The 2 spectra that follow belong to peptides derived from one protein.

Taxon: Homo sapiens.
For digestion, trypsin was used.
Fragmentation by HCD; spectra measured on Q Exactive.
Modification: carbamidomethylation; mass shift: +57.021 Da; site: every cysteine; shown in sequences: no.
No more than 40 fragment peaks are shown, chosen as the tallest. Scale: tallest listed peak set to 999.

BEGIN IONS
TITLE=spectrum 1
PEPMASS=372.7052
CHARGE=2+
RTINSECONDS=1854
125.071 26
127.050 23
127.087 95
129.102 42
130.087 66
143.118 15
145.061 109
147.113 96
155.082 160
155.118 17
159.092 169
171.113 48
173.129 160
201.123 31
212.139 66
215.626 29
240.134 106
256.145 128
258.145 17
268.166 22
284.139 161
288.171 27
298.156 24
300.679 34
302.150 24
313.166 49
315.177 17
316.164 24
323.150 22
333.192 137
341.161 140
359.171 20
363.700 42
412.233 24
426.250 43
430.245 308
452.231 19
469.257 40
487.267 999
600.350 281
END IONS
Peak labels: 127.050 is b2-H2O, 127.087 is GP-CO internal, 129.102 is y1-H2O, 130.087 is y1-NH3, 143.118 is LG-CO internal, 145.061 is b2, 147.113 is y1, 155.082 is GP internal, 159.092 is Imm-W, 171.113 is LG internal, 173.129 is SL-CO internal, 201.123 is SL internal, 240.134 is b3-H2O, 256.145 is PW-CO internal, 258.145 is b3, 268.166 is LGP internal, 284.139 is PW internal, 300.679 is y5^2, 316.164 is y2-NH3, 333.192 is y2, 341.161 is GPW internal, 363.700 is prec-H2O^2, 412.233 is y3-H2O, 430.245 is y3, 469.257 is y4-H2O, 487.267 is y4, 600.350 is y5
Candidate sequences: {"GSLGPWK": "99%"}

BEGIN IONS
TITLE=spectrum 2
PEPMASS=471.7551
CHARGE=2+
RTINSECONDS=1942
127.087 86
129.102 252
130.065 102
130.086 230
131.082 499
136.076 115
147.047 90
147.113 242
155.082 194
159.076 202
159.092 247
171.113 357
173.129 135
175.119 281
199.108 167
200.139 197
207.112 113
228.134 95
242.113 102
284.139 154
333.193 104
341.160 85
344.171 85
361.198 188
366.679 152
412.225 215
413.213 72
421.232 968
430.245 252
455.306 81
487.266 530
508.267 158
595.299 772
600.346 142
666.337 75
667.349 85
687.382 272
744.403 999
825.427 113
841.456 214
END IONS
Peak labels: 127.087 is PG-CO internal, 129.102 is y1-H2O, 130.086 is y1-NH3, 147.113 is y1, 155.082 is PG internal, 159.092 is Imm-W, 171.113 is a2, 199.108 is b2, 228.134 is a3, 242.113 is PGS internal, 284.139 is PW internal, 333.193 is y2, 341.160 is GPW internal, 412.225 is y8-H2O^2, 421.232 is y8^2, 430.245 is y3, 487.266 is y4, 600.346 is y5, 687.382 is y6, 744.403 is y7, 841.456 is y8
Candidate sequences: {"TPGSLGPWK": "99%"}

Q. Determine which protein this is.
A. Beta-crystallin A3 (CRYBA1, P05813).

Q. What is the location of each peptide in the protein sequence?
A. TPGSLGPWK (24-32), GSLGPWK (26-32).

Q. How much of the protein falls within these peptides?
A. 4%, that is 9 of 215 residues.